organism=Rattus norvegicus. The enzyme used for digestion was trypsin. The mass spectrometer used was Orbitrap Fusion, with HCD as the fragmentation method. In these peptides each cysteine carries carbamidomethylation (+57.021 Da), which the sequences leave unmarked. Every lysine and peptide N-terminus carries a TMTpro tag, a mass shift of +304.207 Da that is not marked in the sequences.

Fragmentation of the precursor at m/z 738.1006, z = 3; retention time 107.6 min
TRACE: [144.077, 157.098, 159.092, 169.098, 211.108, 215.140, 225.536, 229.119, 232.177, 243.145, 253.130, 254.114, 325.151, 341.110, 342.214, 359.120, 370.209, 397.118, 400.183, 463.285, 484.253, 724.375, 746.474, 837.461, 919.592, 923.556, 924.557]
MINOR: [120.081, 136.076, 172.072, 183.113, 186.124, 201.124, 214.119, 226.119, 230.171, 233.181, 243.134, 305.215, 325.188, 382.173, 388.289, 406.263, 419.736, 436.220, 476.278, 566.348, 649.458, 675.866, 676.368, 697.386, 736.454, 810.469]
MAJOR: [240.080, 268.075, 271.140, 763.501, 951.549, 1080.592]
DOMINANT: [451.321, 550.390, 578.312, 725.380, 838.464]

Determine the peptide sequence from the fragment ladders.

At charge 3+, a precursor m/z of 738.1006 gives a neutral mass of 2211.280 Da.

y ladder from the C-terminus, baseline water + proton = 19.018:
y1 451.321: +432.303 = K(+304.21)
y2 550.390: +99.069 = V
y3 649.458: +99.068 = V
y4 763.501: +114.043 = N
y? 919.592: +156.091 = a gap, perhaps R, or G + V
Taking the last y ion from MH+ leaves 1292.70 = unidentified residues

b series, N-terminal end first, starting from the mass of a proton (1.007):
b1 406.263: +405.256 = T with the terminal +304.21
b2 463.285: +57.022 = G
b3 578.312: +115.027 = D
b4 725.380: +147.068 = F
b5 838.464: +113.084 = L/I
b6 951.549: +113.085 = L/I
b7 1080.592: +129.043 = E

Joining the ladders at b 1080.592 and y 919.592: 213.11 = a gap, perhaps G + R, or N + V

Putting the steps together: TGDFLLE(213.11 Da)(156.091 Da)NVVK. This is not a full sequence. L stands for leucine or isoleucine, which have the same mass.

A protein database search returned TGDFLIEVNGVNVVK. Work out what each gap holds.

213.11 = VN (calculated 213.111)
156.091 = GV (calculated 156.090)
Total: 2211.276 Da calculated, 2211.280 Da from the precursor.

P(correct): 0.99
Peak annotations: 120.081 is immonium F, 144.077 is NG-CO internal, 157.098 is GV internal, 172.072 is NG internal, 186.124 is VN-CO internal, 201.124 is EV-CO internal, 211.108 is EV-H2O internal, 214.119 is VN internal, 215.140 is IE-CO internal, 229.119 is EV internal, 243.134 is IE internal, 271.140 is VNG internal, 305.215 is tag ion, 370.209 is VNGV internal, 400.183 is EVNG internal, 406.263 is b1, 451.321 is y1, 463.285 is b2, 550.390 is y2, 578.312 is b3, 649.458 is y3, 697.386 is a4, 725.380 is b4, 746.474 is y4-NH3, 763.501 is y4, 810.469 is a5, 838.464 is b5, 919.592 is y6, 923.556 is a6, 924.557 is a6+i, 951.549 is b6, 1080.592 is b7